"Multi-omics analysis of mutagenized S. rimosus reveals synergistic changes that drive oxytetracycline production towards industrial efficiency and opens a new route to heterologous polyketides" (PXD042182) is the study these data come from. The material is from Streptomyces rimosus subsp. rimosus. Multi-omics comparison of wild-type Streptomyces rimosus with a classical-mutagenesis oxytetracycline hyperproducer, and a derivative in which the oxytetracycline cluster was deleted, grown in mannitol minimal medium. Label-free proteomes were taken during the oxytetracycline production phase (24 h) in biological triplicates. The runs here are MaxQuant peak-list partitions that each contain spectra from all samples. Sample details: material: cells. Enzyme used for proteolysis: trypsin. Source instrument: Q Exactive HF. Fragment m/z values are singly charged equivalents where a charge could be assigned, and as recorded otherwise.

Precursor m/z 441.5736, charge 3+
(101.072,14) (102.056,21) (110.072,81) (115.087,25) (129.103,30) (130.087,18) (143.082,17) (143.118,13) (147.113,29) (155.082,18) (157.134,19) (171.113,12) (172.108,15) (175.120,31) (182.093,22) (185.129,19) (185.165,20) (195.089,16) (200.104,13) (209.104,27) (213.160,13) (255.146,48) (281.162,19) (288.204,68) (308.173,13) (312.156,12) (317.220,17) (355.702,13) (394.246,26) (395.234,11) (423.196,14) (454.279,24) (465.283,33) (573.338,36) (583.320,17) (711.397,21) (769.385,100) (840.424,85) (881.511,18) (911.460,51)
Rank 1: QAVLAAGEEHGLK
Probability: 0.99
Molecular formula: C57H95N17O19; Theoretical neutral mass: 1321.6990 Da; Matched intensity: 72%; Cleavages seen: 8 of 12; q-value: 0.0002; Protein: Glutamate--tRNA ligase (gltX, A0ABY3YZH6); Location: 434-446; Residues the ladder does not order: Q1-A2, V3-L4, G7-E8, G11-L12
Matched peaks: y1 +K (147.113), y3 +GL (317.220), y4 +H (454.279), y5 +E (583.320), y7 +GE (769.385), y8 +A (840.424), y9 +A (911.460), b2 +QA (200.104), y1-H2O (129.103), y1-NH3 (130.087), b2-H2O (182.093), b3-H2O (281.162), b4-H2O (394.246), b4-NH3 (395.234), b5-H2O (465.283), a1 (101.072), a2 (172.108), internal AA-CO (115.087), internal AA (143.082), internal AV-CO (143.118), internal LA-CO (157.134), internal AV (171.113), internal LA (185.129), internal VL-CO (185.165), internal HG (195.089), internal VL (213.160), internal HGL (308.173), immonium E (102.056), immonium H (110.072)